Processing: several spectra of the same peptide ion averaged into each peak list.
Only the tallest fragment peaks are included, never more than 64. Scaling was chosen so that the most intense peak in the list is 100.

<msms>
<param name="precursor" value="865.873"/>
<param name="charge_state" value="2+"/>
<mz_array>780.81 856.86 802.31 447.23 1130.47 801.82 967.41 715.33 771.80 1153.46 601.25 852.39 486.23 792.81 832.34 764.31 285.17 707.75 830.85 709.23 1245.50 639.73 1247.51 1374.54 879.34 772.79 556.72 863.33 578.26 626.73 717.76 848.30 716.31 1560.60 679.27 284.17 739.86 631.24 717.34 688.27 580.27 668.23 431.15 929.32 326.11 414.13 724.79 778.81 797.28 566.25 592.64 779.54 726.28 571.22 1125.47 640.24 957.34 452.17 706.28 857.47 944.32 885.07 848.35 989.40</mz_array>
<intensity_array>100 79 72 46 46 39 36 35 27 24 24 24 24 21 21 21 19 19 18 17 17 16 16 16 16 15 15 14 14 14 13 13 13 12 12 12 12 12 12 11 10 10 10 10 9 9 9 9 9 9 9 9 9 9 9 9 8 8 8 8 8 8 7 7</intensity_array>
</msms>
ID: AVWEDYDHHMYHK
Est. probability: 99%
Not ruled out: none
Mods: none
Explained intensity: 52%
Order not shown by the fragments: A1-V2
Fragment annotation: y2 at 284.17; int(WED) at 431.15; y3 at 447.23; b4 at 486.23; y4 at 578.26; b5 at 601.25; y10-NH3(2+) at 679.27; y5 at 715.33; b6 at 764.31; y11-H2O(2+) at 771.80; y11(2+) at 780.81; b12(2+) at 792.81; y6 at 852.39; precursor-H2O(2+) at 856.86; b7 at 879.34; y7 at 967.41; a9 at 1125.47; y8 at 1130.47; b9 at 1153.46; y9 at 1245.50; y10 at 1374.54; y11 at 1560.60

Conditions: The sample derives from Zea mays. Precursor fragmentation: CID.